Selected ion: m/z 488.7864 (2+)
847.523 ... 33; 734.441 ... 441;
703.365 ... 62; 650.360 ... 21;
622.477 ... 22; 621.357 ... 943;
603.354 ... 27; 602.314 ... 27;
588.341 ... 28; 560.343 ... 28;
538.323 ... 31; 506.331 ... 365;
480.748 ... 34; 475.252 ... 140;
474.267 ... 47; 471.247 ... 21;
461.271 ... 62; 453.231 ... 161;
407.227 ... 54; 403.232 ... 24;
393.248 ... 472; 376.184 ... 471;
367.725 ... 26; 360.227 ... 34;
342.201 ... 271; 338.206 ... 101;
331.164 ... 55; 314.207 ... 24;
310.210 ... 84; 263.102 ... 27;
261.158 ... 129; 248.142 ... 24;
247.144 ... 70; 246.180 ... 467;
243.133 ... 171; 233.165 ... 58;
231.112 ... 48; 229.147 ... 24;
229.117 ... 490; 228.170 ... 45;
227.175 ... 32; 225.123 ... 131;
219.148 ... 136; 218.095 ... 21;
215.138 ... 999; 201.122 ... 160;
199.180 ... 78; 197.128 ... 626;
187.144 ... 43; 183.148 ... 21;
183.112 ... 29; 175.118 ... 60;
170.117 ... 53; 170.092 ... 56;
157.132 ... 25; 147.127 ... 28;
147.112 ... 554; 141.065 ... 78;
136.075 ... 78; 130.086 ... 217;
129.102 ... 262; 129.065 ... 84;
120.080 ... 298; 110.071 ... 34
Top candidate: ELIDIFVK
Assignment confidence: 0.99
Modifications: none
Molecular formula: C47H77N9O13
Bond coverage: 7 of 7
Ions assigned: imm. F at 120.080, y1-H2O at 129.102, y1-NH3 at 130.086, y1 at 147.112, int(LI-CO) at 199.180, int(ID-CO) at 201.122, a2 at 215.138, int(FV-CO) at 219.148, b2-H2O at 225.123, int(LI) at 227.175, y2-H2O at 228.170, int(ID) at 229.117, int(IF-CO) at 233.165, b2 at 243.133, y2 at 246.180, int(FV) at 247.144, int(IF) at 261.158, b3-H2O at 338.206, int(LID) at 342.201, int(IFV) at 360.227, y6++ at 367.725, int(DIF) at 376.184, y3 at 393.248, b4-H2O at 453.231, b4 at 471.247, int(DIFV) at 475.252, y4 at 506.331, y5 at 621.357, y6 at 734.441, y7 at 847.523

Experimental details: Digestion of the proteins employed trypsin. Spectra were acquired by HCD fragmentation; the instrument was Orbitrap Exploris 480.